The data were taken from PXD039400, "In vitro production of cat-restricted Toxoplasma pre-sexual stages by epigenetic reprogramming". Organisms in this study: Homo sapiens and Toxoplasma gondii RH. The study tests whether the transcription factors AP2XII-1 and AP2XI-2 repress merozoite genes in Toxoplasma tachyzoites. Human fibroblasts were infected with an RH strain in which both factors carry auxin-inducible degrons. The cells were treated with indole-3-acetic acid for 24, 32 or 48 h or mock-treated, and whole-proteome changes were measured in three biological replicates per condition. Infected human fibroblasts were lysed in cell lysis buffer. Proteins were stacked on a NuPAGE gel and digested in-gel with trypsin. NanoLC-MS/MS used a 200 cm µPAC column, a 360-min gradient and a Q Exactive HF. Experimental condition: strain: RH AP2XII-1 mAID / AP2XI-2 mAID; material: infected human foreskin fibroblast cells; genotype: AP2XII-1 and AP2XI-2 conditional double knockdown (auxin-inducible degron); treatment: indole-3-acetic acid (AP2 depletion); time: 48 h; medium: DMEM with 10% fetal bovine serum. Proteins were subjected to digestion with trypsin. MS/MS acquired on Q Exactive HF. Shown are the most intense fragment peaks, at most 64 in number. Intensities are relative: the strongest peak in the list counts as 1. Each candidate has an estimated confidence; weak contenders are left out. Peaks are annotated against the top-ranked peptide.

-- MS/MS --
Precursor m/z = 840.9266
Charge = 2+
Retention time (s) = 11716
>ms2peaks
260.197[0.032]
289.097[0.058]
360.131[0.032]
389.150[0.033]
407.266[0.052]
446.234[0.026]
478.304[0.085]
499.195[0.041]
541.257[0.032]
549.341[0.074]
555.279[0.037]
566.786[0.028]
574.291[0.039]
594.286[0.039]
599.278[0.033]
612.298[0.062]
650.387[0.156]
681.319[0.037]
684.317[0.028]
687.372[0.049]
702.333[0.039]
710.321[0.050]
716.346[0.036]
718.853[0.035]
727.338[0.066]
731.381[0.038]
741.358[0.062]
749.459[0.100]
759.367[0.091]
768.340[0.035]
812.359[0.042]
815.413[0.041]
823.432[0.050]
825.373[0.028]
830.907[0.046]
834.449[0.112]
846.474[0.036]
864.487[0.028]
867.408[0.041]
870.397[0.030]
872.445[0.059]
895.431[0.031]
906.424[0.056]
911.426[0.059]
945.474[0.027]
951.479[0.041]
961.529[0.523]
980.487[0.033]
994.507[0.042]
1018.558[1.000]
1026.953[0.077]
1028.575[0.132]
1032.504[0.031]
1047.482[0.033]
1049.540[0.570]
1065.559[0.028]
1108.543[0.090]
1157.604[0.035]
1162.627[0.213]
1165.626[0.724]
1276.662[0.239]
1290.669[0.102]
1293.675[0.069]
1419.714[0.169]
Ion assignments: y10 (1018.558) | y11 (1165.626) | y9 (961.529) | y12-NH3 (1276.662) | y6 (650.387) | y7 (749.459) | y4 (478.304) | y5 (549.341) | y12 (1293.675) | internal-C[Carbamidomethyl]Q (289.097) | y3 (407.266) | b5-NH3 (499.195) | internal-PDVTAA (555.279) | y8-H2O (846.474) | y13-NH3^2 (718.853) | y2 (260.197) | y8 (864.487)
Shortlist: {"GVAC[Carbamidomethyl]QFGPDVTAAFLK": "99%"}
Chemical formula: C76H117N19O22S | Theoretical neutral mass: 1679.8341 Da | Explained intensity: 52% | Backbone bonds with an ion: 11 of 15 | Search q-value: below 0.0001 | Organism: Toxoplasma gondii | Neutral mass: 1679.839 Da | Stretches of unproven order: G1-C4, L15-K16
Likely co-fragmented peptide: QMEQISQFLQAAER/2 at m/z 839.92, with b3 (389.150) | y4 (446.234) | y7 (834.449) | y9 (1049.540) | y10 (1162.627)